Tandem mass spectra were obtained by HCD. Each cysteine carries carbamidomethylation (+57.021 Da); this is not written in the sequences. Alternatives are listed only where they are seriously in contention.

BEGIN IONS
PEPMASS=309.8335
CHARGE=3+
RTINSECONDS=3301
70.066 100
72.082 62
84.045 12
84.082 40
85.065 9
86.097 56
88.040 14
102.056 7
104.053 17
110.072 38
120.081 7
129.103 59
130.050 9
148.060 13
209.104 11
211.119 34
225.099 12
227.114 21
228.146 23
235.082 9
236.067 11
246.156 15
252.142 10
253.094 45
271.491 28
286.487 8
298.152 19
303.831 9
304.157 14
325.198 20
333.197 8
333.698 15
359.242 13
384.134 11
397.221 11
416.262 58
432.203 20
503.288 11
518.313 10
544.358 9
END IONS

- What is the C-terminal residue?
  Alanine (A).

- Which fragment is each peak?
  imm. K-NH3 84.082
imm. L/I 86.097
a1 88.040
imm. M 104.053
imm. H 110.072
a2 225.099
y2-H2O 228.146
b2-H2O 235.082
y2 246.156
b2 253.094
y7+++ 271.491
precursor-H2O+++ 303.831
precursor-NH3+++ 304.157
y3 359.242
b3 384.134
y4 416.262
y5 544.358

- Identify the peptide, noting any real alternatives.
  DHMKGLRA, secure